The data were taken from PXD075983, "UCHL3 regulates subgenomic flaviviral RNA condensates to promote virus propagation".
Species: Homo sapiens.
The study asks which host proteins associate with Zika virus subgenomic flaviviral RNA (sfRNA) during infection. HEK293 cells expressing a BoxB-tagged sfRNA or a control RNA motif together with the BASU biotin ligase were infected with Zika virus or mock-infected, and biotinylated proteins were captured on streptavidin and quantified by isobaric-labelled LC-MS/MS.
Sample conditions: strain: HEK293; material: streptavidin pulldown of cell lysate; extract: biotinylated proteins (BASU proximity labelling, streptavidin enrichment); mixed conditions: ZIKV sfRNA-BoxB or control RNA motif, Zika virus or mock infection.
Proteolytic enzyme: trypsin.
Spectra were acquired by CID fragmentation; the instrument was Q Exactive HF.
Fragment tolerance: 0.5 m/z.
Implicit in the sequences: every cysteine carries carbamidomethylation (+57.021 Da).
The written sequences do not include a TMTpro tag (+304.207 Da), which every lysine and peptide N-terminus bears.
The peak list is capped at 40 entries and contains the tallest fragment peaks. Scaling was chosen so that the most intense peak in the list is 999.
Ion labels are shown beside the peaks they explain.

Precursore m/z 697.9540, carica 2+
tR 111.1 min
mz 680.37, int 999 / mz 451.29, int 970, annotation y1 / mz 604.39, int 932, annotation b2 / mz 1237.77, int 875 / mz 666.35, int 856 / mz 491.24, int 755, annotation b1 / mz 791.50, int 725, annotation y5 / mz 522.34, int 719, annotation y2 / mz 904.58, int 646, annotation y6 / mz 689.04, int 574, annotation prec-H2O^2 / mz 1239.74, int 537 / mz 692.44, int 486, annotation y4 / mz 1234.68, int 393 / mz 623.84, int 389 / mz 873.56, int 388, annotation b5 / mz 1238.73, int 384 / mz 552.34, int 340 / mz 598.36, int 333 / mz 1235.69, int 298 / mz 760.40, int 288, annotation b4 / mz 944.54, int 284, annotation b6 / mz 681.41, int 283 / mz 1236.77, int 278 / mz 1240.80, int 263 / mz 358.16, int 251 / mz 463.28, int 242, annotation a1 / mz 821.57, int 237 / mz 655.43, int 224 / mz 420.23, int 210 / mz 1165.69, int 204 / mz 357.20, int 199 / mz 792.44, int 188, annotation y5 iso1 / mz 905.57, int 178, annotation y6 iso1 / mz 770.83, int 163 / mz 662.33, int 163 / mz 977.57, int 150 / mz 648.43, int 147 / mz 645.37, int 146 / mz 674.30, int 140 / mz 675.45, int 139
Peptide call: WIVGIAK - 0.99
Mods: only the fixed ones | Formula: C55[13C]14H113N11[15N]4O14 | Monoisotopic mass: 1393.8943 Da | Precursor error: -0.6 ppm | Intensity explained: 46% | Measured neutral mass: 1393.893 Da | Stretches of unproven order: none